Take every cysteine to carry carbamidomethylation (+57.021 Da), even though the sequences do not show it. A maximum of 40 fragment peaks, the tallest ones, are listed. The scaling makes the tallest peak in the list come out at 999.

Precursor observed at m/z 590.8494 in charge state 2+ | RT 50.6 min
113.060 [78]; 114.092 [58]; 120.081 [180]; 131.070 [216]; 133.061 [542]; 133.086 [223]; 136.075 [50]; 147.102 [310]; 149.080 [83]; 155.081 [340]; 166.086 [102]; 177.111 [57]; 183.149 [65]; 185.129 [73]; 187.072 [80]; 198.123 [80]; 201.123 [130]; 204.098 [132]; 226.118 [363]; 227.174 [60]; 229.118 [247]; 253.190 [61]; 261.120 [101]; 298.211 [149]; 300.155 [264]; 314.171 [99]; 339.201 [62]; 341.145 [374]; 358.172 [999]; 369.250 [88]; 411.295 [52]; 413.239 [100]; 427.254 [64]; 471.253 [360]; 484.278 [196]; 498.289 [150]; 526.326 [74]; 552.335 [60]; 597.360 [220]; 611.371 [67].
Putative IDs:
1) VEAILAILPGAN: very strong
Molecular formula: C54H93N13O16
Mass error: -1.8 ppm
Neutral mass: 1179.684 Da
Peptide ends: one end was not made by the enzyme
Order not fixed by the main ion series: V1-E2
Ion assignments:
133.061 y1
155.081 int(PG)
185.129 int(AI)
187.072 y2-NH3
201.123 a2
204.098 y2
226.118 int(PGA)
227.174 int(IL)
229.118 b2
261.120 y3
298.211 int(AIL)
300.155 b3
314.171 int(EAI)
339.201 int(LPGA)
341.145 y4-NH3
358.172 y4
369.250 int(AILA)
411.295 int(ILAI)
413.239 b4
427.254 int(EAIL)
471.253 y5
526.326 b5
597.360 b6

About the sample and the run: Protein digestion was performed with trypsin. Fragmentation was carried out by HCD, with Q Exactive HF as the instrument.